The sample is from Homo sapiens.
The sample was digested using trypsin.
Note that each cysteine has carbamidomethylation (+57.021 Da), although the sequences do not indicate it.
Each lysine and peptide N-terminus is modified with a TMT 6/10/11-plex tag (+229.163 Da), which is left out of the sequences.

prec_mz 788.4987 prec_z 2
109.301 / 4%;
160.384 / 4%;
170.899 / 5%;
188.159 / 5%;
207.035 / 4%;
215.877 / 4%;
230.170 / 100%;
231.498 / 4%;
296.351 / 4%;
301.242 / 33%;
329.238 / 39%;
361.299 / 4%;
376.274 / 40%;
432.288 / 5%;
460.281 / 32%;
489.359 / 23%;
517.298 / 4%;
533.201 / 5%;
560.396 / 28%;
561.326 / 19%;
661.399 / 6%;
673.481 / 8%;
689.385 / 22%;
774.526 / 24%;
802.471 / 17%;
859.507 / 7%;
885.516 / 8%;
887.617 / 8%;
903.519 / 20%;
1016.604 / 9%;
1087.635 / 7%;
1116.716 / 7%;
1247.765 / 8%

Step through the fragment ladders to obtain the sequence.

Precursor (2+) at m/z 788.4987: neutral mass 1574.983 Da.

The y ladder begins at 19.018 (water plus a proton) and is read from the C-terminus:
y1 376.274: +357.256 = K(+229.16)
y2 489.359: +113.085 = L/I
y3 560.396: +71.037 = A
y4 673.481: +113.085 = L/I
y5 774.526: +101.045 = T
y6 887.617: +113.091 = L/I
y8 1116.716: +229.099 = perhaps Q + T (order unknown)
y9 1247.765: +131.049 = M
The whole peptide (MH+) lies 328.23 above the last y ion, matching V with the terminal +229.16

From the N-terminus, the b series, with one proton (1.007) as its origin:
b1 329.238: +328.231 = V with the terminal +229.16
b2 460.281: +131.043 = M
b3 561.326: +101.045 = T
b4 689.385: +128.059 = Q
b5 802.471: +113.086 = L/I
b6 903.519: +101.048 = T
b7 1016.604: +113.085 = L/I
b8 1087.635: +71.031 = A
From the last b ion up to MH+ less water: 470.34 = perhaps K(+229.16) + L/I (order unknown)

The match is VMTQLTLALK (calculated mass 1574.984 Da). The masses do not tell L from I, so that choice is not read from the ladders.

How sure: high, 99%
Ion assignments: [(230.170, "whole tag"), (376.274, "y1"), (329.238, "b1"), (301.242, "a1"), (460.281, "b2"), (560.396, "y3"), (774.526, "y5"), (489.359, "y2"), (689.385, "b4"), (903.519, "b6"), (561.326, "b3"), (802.471, "b5"), (1016.604, "b7"), (1247.765, "y9"), (887.617, "y6"), (885.516, "b6-18"), (673.481, "y4"), (1087.635, "b8"), (1116.716, "y8"), (432.288, "a2")]